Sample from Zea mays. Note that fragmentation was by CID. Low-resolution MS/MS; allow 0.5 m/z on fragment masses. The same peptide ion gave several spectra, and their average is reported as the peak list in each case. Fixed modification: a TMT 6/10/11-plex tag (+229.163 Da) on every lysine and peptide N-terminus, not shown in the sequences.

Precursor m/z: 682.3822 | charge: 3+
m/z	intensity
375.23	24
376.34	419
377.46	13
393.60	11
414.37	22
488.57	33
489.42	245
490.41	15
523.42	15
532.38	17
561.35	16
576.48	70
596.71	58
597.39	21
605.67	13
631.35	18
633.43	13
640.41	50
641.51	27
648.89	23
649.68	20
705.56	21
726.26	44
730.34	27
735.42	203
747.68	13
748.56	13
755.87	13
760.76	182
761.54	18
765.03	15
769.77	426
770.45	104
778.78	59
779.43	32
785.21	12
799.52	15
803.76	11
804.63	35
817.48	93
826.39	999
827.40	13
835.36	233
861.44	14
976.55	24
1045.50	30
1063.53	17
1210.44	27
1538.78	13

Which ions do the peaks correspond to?
y1 +K	376.34
y2 +I	489.42
y3 +S	576.48
b2 +LA	414.37
b5 +FGS	705.56
b6 +V	804.63
b8 +GD	976.55
b13^2+	735.42
b15^2+ +SI	835.36
y6-H2O	817.48
b11-H2O^2+	640.41
b14-H2O^2+	769.77
b15-H2O^2+	826.39
y1 M+1	377.46
y2 M+1	490.41

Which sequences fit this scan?
LAFGSVGDSFSATSIK
ID confidence: 99%
Not ruled out: none close

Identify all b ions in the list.
b2, b5, b6, b8, b13 and b15.

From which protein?
Aquaporin TIP2-1 (TIP2-1, Q9ATL9), residues 4 to 19.

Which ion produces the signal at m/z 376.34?
It is y1 at m/z 376.34: the last residue (K), charge 1+.